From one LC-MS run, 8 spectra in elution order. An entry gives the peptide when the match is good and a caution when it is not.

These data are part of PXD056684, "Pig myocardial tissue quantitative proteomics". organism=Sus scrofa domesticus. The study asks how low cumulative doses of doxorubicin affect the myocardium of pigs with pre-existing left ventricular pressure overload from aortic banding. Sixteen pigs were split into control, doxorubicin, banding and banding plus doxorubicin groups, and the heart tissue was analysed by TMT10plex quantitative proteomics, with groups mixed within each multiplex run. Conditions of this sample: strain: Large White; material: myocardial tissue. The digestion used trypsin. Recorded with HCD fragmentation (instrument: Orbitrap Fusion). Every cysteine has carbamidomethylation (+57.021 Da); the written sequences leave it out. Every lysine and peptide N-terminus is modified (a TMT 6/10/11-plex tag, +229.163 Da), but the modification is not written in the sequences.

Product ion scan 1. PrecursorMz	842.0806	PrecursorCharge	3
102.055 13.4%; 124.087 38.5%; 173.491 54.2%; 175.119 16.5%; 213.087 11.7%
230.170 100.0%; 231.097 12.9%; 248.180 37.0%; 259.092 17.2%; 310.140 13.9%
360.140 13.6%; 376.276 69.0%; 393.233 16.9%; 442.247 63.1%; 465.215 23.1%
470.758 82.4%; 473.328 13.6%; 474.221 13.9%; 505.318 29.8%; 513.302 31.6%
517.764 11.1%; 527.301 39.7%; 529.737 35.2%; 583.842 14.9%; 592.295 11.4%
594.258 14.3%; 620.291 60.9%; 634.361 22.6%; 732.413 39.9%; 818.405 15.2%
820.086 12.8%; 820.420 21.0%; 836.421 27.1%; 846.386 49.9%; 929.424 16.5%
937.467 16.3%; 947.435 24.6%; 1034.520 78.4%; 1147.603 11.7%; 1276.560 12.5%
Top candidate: ECTPETEEAVLPTSDEEK picked at isotope +2
Est. probability: 99%
PTMs: only the fixed ones
Order not shown by the fragments: E1-T3, P4-E5, E7-A9, S14-D15
Peak annotations: immonium E at 102.055; whole tag at 230.170; internal ETE at 360.140; y1 at 376.276; y2 at 505.318; y7++ at 517.764; a3 at 592.295; b3 at 620.291; y3 at 634.361; y5-H2O at 818.405; y5 at 836.421; b5 at 846.386; b6-H2O at 929.424; y6 at 937.467; b6 at 947.435; y7 at 1034.520; y8 at 1147.603; b9 at 1276.560

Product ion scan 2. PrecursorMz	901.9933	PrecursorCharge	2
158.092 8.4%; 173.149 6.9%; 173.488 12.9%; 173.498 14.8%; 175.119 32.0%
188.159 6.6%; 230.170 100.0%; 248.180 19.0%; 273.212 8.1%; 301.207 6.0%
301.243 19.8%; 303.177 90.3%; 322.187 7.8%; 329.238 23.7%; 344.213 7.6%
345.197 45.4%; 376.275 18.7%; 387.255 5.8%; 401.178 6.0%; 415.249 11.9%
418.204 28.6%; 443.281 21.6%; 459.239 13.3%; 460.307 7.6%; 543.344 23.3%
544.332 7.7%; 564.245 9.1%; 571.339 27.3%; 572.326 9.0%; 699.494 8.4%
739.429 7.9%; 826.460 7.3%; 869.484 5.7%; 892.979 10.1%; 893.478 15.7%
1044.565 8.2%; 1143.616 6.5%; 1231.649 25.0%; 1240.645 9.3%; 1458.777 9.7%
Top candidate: N(+0.98)NLPISVSSNVSVSR
Est. probability: 65%
Alternative assignments: NN(+0.98)LPISVSSNVSVSR (5%)
Localization is not certain.
Peak annotations (best match): y1-NH3 at 158.092; y1 at 175.119; whole tag at 230.170; b1 at 345.197; b2 at 459.239; a3 at 544.332; b3 at 572.326; b6 at 869.484; precursor-H2O++ at 892.979; precursor-NH3++ at 893.478; y12 at 1231.649; y14 at 1458.777

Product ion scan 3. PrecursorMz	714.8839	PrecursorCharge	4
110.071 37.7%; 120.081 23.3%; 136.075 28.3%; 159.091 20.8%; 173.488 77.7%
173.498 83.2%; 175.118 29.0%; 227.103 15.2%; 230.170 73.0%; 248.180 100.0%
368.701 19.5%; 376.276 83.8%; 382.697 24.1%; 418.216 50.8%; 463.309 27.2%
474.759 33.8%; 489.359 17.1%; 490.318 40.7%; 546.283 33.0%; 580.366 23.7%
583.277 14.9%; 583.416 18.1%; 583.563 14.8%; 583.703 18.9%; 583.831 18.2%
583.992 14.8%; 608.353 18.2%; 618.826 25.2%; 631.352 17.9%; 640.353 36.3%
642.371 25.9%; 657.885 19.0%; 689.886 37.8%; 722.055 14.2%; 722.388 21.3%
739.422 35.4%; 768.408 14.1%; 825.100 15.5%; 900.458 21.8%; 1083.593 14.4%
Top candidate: VSKEEM(+15.99)TVVWTPPEYDGGK picked at isotope +1
Est. probability: 90%
PTMs: oxidation on M6
Order not shown by the fragments: V1-T7, W10-T11, P12-E14, Y15-D16
Peak annotations: immonium Y at 136.075; immonium W at 159.091; whole tag at 230.170; y1 at 376.276; y3 at 490.318; y8++ at 546.283; b7-H2O++ at 631.352; b7++ at 640.353; b8++ at 689.886; b9++ at 739.422; y5 at 768.408

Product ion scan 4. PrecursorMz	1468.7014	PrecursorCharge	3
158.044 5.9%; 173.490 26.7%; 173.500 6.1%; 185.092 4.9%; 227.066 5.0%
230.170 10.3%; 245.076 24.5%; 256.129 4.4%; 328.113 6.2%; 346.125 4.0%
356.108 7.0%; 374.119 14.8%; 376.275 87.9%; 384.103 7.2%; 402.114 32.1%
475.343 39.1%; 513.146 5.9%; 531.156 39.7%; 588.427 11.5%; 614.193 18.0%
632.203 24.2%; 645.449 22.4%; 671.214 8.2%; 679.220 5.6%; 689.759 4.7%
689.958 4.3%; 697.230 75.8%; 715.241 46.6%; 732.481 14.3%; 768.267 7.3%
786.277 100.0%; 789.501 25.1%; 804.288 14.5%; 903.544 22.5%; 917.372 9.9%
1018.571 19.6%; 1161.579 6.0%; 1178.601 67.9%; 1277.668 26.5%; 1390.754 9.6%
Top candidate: LLTHPCTSADCTKM(+15.99)CDDEETTALVCDNGSGLVK picked at isotope +2
Est. probability: 70%
Alternative assignments: LLTHP(+15.99)CTSADCTKMCDDEETTALVCDNGSGLVK picked at isotope +2 (15%)
Localization is not certain.
Peak annotations (best match): internal DE-H2O at 227.066; whole tag at 230.170; internal DE at 245.076; internal DEE-H2O at 356.108; internal DEE at 374.119; y1 at 376.275; y2 at 475.343; y3 at 588.427; y4 at 645.449; y5 at 732.481; y6 at 789.501; y7 at 903.544; y8 at 1018.571; y9-NH3 at 1161.579; y9 at 1178.601; y10 at 1277.668; y11 at 1390.754

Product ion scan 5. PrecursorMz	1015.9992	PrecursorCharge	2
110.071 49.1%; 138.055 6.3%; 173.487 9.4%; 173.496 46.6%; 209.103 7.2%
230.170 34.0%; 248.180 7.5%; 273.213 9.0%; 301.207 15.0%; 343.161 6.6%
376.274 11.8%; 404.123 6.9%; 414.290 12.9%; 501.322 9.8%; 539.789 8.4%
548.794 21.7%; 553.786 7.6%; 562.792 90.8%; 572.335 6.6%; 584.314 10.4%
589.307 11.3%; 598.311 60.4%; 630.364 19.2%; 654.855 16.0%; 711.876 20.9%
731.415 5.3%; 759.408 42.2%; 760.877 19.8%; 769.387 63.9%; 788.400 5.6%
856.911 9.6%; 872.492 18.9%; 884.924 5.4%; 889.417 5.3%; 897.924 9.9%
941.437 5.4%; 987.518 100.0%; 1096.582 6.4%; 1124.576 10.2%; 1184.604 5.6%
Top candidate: unassigned

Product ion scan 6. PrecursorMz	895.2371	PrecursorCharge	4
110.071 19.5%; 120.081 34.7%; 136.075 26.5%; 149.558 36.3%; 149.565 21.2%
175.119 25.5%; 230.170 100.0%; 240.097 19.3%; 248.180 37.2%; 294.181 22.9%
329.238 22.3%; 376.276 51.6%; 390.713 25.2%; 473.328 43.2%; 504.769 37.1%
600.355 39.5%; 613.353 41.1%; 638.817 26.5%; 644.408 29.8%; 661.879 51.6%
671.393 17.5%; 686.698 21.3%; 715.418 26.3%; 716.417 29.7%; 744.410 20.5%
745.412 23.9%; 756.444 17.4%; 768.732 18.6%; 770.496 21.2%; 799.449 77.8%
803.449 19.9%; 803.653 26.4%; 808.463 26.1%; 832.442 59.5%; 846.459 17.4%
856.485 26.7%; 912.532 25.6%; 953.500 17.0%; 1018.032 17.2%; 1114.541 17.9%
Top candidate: SSPMLSPLQTSTSSSAGLPPVPPPSSSPLSPK picked at isotope +1
Est. probability: 90%
PTMs: only the fixed ones
Order not shown by the fragments: S1-L5, P7-L18, P19-V21, P23-S27, P28-S30
Peak annotations: whole tag at 230.170; internal PPV at 294.181; y1 at 376.276; y2 at 473.328; y10++ at 613.353; y11++ at 661.879; b5 at 745.412; y5 at 770.496; y14++ at 808.463; b6 at 832.442

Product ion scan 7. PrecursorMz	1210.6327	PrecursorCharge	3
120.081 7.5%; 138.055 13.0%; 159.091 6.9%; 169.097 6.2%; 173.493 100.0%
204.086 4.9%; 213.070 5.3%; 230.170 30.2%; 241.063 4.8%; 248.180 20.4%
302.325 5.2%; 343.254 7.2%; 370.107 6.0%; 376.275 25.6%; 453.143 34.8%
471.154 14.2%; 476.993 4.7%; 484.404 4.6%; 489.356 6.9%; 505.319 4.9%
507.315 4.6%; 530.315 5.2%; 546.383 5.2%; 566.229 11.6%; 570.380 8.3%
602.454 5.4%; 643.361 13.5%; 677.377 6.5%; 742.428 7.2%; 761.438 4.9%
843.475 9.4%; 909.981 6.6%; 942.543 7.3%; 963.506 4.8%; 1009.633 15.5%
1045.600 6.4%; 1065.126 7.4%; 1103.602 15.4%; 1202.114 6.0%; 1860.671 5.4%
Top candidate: GLQDVTVM(+15.99)EPAPAWFECELSIPSVRPPK picked at isotope +2
Est. probability: 65%
Alternative assignments: GLQDVTVMEP(+15.99)APAWFECELSIPSVRPPK picked at isotope +2 (10%); GLQDVTVMEPAP(+15.99)AWFECELSIPSVRPPK picked at isotope +2 (10%)
Localization is not certain.
Peak annotations (best match): immonium F at 120.081; immonium W at 159.091; whole tag at 230.170; y1 at 376.275; y7++ at 505.319; y3 at 570.380; b4 at 643.361; b5 at 742.428; b6 at 843.475; b7 at 942.543; y7 at 1009.633

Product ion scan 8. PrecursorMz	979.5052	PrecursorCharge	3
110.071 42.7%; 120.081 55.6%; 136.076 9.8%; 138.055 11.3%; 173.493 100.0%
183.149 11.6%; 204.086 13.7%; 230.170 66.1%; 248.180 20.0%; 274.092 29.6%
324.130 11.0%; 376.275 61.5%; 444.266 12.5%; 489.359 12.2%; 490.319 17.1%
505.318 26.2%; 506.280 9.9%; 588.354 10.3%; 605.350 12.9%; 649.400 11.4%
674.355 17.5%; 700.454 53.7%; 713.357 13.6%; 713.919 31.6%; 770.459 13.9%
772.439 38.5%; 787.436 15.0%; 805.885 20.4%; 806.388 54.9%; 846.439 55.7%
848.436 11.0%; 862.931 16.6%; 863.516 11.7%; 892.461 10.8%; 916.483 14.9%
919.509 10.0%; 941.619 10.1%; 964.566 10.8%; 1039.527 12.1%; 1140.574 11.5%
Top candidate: SDIEIEN(+0.98)GFFSENIFTYPLNK
Est. probability: 60%
Alternative assignments: SDIEIENGFFSEN(+0.98)IFTYPLNK (20%)
Localization is not certain.
Peak annotations (best match): immonium F at 120.081; immonium Y at 136.076; whole tag at 230.170; y1 at 376.275; y2 at 490.319; b4 at 674.355; y4 at 700.454; b5 at 787.436; y5 at 863.516; b6 at 916.483; y6 at 964.566